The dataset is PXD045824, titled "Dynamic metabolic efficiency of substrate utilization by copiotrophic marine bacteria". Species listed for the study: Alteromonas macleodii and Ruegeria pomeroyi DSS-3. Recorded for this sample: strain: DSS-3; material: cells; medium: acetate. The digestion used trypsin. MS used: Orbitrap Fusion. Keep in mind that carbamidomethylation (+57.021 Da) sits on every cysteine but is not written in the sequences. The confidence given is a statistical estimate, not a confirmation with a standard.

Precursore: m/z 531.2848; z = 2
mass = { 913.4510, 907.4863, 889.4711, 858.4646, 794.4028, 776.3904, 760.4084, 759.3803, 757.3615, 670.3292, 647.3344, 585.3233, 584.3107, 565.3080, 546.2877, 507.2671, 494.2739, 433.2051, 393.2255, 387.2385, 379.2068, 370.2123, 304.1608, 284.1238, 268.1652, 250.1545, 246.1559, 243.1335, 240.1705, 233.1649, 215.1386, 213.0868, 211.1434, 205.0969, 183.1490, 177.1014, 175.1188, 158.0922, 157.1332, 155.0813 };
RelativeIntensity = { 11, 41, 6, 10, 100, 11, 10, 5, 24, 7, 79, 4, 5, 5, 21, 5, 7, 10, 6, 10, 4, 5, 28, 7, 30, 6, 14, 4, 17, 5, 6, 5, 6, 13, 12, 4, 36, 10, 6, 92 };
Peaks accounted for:
155.0813	b(2)
158.0922	y(1)-NH3
175.1188	y(1)
183.1490	int PL-CO
211.1434	int PL
215.1386	int TL
240.1705	a(3)
243.1335	int LE
250.1545	b(3)-H2O
268.1652	b(3)
304.1608	y(2)
433.2051	y(3)
546.2877	y(4)
647.3344	y(5)
776.3904	y(6)-H2O
794.4028	y(6)
889.4711	y(7)-H2O
907.4863	y(7)
Proposed sequence: GPLFTLEER
Match probability: 99%
Modifications: none
Molecular formula: C48H76N12O15
Calculated mass: 1060.5553 Da
Explained intensity: 75%
Cleavages seen: 7 of 8
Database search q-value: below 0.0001
From protein: Phosphopantetheine adenylyltransferase (coaD, Q5LRC9)
Protein positions: 42-50
Protein's organism: Ruegeria pomeroyi
Residues whose order the peaks leave open: G1-P2